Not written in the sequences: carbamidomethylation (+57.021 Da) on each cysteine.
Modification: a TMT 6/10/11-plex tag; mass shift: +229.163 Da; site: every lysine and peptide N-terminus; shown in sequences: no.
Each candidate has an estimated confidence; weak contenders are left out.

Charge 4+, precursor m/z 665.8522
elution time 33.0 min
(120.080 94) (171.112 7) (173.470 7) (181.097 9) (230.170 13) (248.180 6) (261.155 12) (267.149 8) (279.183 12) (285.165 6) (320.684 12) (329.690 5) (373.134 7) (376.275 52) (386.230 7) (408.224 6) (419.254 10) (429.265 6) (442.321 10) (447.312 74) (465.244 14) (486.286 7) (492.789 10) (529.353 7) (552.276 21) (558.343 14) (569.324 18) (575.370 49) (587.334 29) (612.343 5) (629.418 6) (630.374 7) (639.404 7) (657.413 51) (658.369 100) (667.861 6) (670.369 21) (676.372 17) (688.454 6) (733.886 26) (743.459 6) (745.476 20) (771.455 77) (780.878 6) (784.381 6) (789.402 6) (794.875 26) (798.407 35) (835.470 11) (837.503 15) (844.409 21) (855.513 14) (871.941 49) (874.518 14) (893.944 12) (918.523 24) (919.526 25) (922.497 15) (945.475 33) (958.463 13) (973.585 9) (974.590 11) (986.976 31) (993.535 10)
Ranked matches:
  GAAGTALFFEDQEVVEGLQAK with a sodium ion in place of a proton (+21.982 Da) (unlocalised)	0.90
Protein match: Putative nitroreductase family protein (CTHT_0068060, G0SGZ0)
Measured neutral mass: 2659.380 Da
Annotation: immonium F (120.080) | GL internal (171.112) | intact tag (230.170) | EDQ internal (373.134) | y(1) (376.275) | b(3) (429.265) | y(2) (447.312) | b(4) (486.286) | y(3)-NH3 (558.343) | b(5)-H2O (569.324) | y(3) (575.370) | b(5) (587.334) | y(9)++ (612.343) | a(6) (630.374) | b(6) (658.369) | y(10)-NH3++ (667.861) | y(10)++ (676.372) | y(4) (688.454) | y(11)++ (733.886) | a(7) (743.459) | y(5) (745.476) | b(7) (771.455) | y(12)-H2O++ (789.402) | y(12)++ (798.407) | y(13)++ (871.941) | y(6) (874.518) | b(8) (918.523) | b(8) 13C (919.526) | y(14)++ (945.475) | y(7) (973.585)

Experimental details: The sample was obtained from Thermochaetoides thermophila. Experimental condition: strain: CGMCC 3.17990; material: mycelium; medium: CCM medium; time: 3 days growth; temperature: 30, 50 and 55 °C mixed in one TMT set; fraction: 13. enzyme=trypsin. Mass spectrometer Q Exactive Plus, fragmentation HCD.